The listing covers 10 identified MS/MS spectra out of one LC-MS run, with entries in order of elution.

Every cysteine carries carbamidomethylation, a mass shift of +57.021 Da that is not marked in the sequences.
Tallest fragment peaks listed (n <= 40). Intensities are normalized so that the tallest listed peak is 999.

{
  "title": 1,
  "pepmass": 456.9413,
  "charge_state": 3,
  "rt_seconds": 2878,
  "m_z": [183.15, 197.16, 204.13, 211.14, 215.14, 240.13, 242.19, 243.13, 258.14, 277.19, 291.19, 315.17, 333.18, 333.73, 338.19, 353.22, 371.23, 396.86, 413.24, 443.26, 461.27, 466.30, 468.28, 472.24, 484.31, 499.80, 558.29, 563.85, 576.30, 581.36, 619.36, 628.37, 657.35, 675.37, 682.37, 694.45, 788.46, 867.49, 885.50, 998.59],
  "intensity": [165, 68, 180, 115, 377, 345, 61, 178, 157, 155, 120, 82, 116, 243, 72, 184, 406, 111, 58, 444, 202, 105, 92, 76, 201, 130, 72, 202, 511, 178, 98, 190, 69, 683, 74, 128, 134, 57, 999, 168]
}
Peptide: IEKLPIVDKEGK
Confidence: 99%
Order not fixed by the main ion series: G11-K12
Labelled peaks: 183.15: LP-28 internal | 204.13: y2 | 211.14: LP internal | 215.14: a2 | 240.13: EK-18 internal | 242.19: KL internal | 243.13: b2 | 258.14: EK internal | 291.19: b5(2+) | 315.17: y3-18 | 333.18: y3 | 338.19: y6(2+) | 353.22: b3-18 | 371.23: b3 | 443.26: y8(2+) | 461.27: y4 | 466.30: b4-18 | 468.28: EKLP internal | 472.24: VDKE internal | 484.31: b4 | 499.80: y9(2+) | 558.29: y5-18 | 563.85: y10(2+) | 576.30: y5 | 581.36: b5 | 619.36: y11-18(2+) | 628.37: y11(2+) | 657.35: y6-18 | 675.37: y6 | 682.37: PIVDKE internal | 694.45: b6 | 788.46: y7 | 867.49: y8-18 | 885.50: y8 | 998.59: y9

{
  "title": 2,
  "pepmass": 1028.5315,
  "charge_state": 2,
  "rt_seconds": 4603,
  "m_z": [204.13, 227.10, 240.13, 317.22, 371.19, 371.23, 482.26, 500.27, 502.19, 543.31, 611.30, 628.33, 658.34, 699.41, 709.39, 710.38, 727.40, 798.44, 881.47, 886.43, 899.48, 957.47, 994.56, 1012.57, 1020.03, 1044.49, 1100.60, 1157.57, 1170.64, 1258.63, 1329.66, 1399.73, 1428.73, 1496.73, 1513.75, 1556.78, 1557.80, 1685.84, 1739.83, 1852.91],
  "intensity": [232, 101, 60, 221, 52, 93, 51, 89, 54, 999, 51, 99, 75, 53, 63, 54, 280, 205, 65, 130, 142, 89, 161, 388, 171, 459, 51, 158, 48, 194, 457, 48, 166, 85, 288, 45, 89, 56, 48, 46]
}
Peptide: KEIEQVATISANNDPEIGK
Confidence: 99%
Order not fixed by the main ion series: K1-I3, P15-E16, G18-K19
Labelled peaks: 204.13: y2 | 227.10: PE internal | 240.13: b2-18 | 317.22: y3 | 371.23: b3 | 482.26: b4-18 | 500.27: b4 | 543.31: y5 | 611.30: b5-17 | 628.33: b5 | 658.34: y6 | 699.41: a6 | 709.39: b6-18 | 710.38: b6-17 | 727.40: b6 | 798.44: b7 | 881.47: b8-18 | 886.43: y8 | 899.48: b8 | 957.47: y9 | 994.56: b9-18 | 1012.57: b9 | 1020.03: p-17(2+) | 1044.49: y10 | 1157.57: y11 | 1170.64: b11 | 1258.63: y12 | 1329.66: y13 | 1428.73: y14 | 1496.73: b14-17 | 1513.75: b14 | 1556.78: y15 | 1685.84: y16 | 1739.83: b16 | 1852.91: b17

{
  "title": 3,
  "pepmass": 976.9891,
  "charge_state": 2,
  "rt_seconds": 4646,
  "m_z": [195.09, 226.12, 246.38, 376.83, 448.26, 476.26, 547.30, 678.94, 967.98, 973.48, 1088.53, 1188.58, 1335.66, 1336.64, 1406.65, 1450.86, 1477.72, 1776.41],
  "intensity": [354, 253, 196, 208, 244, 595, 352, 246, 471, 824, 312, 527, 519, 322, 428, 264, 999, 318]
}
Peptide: HGPAIAAFTNPTVNSYHR
Confidence: 90%
Order not fixed by the main ion series: H1-G2, P3-I5, T9-N10, P11-R18
Labelled peaks: 195.09: b2 | 226.12: GPA internal | 476.26: b5 | 547.30: b6 | 967.98: p-18(2+) | 973.48: y8 | 1188.58: y10 | 1335.66: y11 | 1406.65: y12 | 1477.72: y13

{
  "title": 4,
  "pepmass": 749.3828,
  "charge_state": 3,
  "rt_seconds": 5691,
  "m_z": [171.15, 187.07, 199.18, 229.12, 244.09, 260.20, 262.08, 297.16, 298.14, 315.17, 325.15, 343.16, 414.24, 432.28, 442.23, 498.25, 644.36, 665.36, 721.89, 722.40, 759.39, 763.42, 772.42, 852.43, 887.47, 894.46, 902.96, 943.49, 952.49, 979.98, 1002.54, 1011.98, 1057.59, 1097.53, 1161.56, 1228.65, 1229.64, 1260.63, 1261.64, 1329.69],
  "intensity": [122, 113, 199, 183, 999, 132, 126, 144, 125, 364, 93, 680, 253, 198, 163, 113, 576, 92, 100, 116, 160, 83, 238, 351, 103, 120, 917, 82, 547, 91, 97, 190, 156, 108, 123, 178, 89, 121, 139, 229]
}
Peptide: GGEVVTCTLTGNGLKDPDTAIK
Confidence: 99%
Order not fixed by the main ion series: G1-E3, G11-N12, G13-K15, P17-D18, T19-A20, I21-K22
Labelled peaks: 187.07: GE internal | 229.12: EV internal | 244.09: b3 | 260.20: y2 | 262.08: TC internal | 315.17: a4 | 325.15: b4-18 | 343.16: b4 | 414.24: a5 | 432.28: y4 | 442.23: b5 | 498.25: PDTAI internal | 644.36: y6 | 665.36: y13(2+) | 721.89: y14(2+) | 722.40: y14(2+) isotope | 759.39: y7 | 772.42: y15(2+) | 852.43: y16(2+) | 894.46: y17-17(2+) | 902.96: y17(2+) | 943.49: y18-18(2+) | 952.49: y18(2+) | 1057.59: y10 | 1228.65: y12 | 1329.69: y13

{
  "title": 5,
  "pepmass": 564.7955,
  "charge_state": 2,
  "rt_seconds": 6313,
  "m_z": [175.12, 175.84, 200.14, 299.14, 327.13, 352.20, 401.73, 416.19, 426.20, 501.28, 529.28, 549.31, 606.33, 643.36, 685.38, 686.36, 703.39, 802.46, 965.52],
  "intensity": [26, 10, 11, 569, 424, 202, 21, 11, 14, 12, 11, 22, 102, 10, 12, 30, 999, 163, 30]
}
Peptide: YYVPGGFGIR
Confidence: 99%
Order not fixed by the main ion series: G6-I9
Labelled peaks: 175.12: y1 | 299.14: a2 | 327.13: b2 | 352.20: y7(2+) | 401.73: y8(2+) | 416.19: PGGFG internal | 426.20: b3 | 529.28: PGGFGI internal | 549.31: y5 | 606.33: y6 | 686.36: y7-17 | 703.39: y7 | 802.46: y8 | 965.52: y9

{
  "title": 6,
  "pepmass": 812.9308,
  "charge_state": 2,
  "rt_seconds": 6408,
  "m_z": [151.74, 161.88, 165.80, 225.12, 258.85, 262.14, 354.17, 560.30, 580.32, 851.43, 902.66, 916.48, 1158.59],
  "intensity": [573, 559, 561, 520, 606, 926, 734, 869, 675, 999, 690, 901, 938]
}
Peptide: [Gln->pyro-Glu]-QIEINKENIANLDK
Confidence: 90%
Order not fixed by the main ion series: Q1-I2, I4-K6, E7-I9, A10-L12, D13-K14
Labelled peaks: 225.12: b2 | 262.14: y2 | 354.17: b3 | 560.30: y5 | 916.48: y8

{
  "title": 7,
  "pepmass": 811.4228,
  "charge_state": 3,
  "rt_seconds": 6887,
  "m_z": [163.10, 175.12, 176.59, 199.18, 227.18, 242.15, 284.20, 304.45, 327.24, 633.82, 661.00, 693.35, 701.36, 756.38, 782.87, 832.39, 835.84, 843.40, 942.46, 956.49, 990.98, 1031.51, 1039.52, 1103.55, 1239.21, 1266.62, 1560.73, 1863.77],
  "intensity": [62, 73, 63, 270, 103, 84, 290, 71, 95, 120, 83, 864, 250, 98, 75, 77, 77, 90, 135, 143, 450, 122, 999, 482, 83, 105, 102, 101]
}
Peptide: LIGAPPGYVGYEEGGQLTEAVRR
Confidence: 90%
Order not fixed by the main ion series: G7-R22
Labelled peaks: 175.12: y1 | 199.18: a2 | 227.18: b2 | 242.15: QL internal | 284.20: b3 | 942.46: y17(2+) | 990.98: y18(2+) | 1039.52: y19(2+) | 1103.55: y21(2+)

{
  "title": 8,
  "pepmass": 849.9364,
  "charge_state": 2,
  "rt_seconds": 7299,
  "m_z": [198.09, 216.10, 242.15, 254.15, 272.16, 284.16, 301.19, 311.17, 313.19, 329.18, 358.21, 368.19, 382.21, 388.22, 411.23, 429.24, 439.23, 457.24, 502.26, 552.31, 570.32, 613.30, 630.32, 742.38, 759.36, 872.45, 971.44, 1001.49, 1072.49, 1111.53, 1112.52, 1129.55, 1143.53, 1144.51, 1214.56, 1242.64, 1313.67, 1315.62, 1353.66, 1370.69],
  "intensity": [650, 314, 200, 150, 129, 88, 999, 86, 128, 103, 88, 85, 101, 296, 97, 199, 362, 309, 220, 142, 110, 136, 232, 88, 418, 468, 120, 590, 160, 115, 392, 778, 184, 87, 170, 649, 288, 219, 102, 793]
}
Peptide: GSALGALQELEQNSPGK
Confidence: 99%
Order not fixed by the main ion series: G1-A3, P15-K17
Labelled peaks: 198.09: b3-18 | 216.10: b3 | 242.15: LQ internal | 254.15: SAL-18 internal | 272.16: SAL internal | 284.16: y3-17 | 301.19: y3 | 311.17: b4-18 | 313.19: ALQ internal | 329.18: b4 | 368.19: b5-18 | 388.22: y4 | 429.24: a6 | 439.23: b6-18 | 457.24: b6 | 502.26: y5 | 552.31: b7-18 | 570.32: b7 | 613.30: y6-17 | 630.32: y6 | 742.38: y14(2+) | 759.36: y7 | 872.45: y8 | 1001.49: y9 | 1111.53: y10-18 | 1112.52: y10-17 | 1129.55: y10 | 1242.64: y11 | 1313.67: y12 | 1353.66: y13-17 | 1370.69: y13

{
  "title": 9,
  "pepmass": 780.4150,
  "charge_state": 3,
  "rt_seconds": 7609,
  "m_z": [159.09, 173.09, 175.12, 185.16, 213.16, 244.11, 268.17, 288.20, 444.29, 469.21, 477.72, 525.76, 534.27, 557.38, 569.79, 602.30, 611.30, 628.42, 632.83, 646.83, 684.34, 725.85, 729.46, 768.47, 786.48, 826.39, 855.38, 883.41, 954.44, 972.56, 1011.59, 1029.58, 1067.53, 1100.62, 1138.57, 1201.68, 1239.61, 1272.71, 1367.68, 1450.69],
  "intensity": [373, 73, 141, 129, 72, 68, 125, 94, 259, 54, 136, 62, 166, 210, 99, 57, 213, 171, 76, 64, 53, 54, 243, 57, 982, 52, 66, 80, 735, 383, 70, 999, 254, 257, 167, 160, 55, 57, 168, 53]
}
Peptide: VLTHCNTGALATAGWGTALGVIR
Confidence: 99%
Order not fixed by the main ion series: V1-L2, T3-T7, G20-V21
Labelled peaks: 159.09: immonium W | 173.09: AT internal | 175.12: y1 | 185.16: a2 | 213.16: b2 | 244.11: GW internal | 288.20: y2 | 444.29: y4 | 469.21: b9-17(2+) | 477.72: b9(2+) | 525.76: b10-17(2+) | 534.27: b10(2+) | 557.38: y5 | 569.79: b11(2+) | 628.42: y6 | 646.83: b13-18(2+) | 684.34: b14(2+) | 729.46: y7 | 768.47: y8-18 | 786.48: y8 | 826.39: b7 | 883.41: b8 | 954.44: b9 | 972.56: y9 | 1029.58: y10 | 1067.53: b10 | 1100.62: y11 | 1138.57: b11 | 1201.68: y12 | 1239.61: b12 | 1272.71: y13 | 1367.68: b14

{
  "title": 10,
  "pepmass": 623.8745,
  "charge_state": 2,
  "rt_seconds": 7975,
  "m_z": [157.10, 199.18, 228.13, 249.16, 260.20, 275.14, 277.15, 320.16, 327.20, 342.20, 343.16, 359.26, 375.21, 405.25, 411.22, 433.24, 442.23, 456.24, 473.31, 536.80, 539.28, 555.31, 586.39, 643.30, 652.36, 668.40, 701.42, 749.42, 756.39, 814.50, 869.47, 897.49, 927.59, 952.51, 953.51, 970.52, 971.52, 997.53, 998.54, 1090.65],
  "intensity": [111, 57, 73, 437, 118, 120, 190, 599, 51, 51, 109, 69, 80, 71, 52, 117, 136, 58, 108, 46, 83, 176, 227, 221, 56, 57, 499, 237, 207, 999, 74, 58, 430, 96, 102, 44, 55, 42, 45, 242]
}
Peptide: GVYLIDLNVLK
Confidence: 99%
Order not fixed by the main ion series: G1-V2, L10-K11
Labelled peaks: 157.10: b2 | 228.13: LN internal | 249.16: YL-28 internal | 260.20: y2 | 277.15: YL internal | 320.16: b3 | 327.20: LNV internal | 342.20: y6-18(2+) | 343.16: DLN internal | 359.26: y3 | 405.25: a4 | 433.24: b4 | 442.23: DLNV internal | 456.24: IDLN internal | 473.31: y4 | 586.39: y5 | 701.42: y6 | 814.50: y7 | 927.59: y8 | 970.52: b9-17 | 1090.65: y9

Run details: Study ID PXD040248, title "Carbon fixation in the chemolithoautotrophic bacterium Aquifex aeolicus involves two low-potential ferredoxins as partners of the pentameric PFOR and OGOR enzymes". Biological source: Aquifex aeolicus. Experimental condition: strain: VF5; material: cells; medium: SME mineral medium with H2/CO2 and thiosulfate; time: late exponential phase; extract: soluble fraction. Digest: trypsin. MS2 spectra: HCD, acquired on Q Exactive.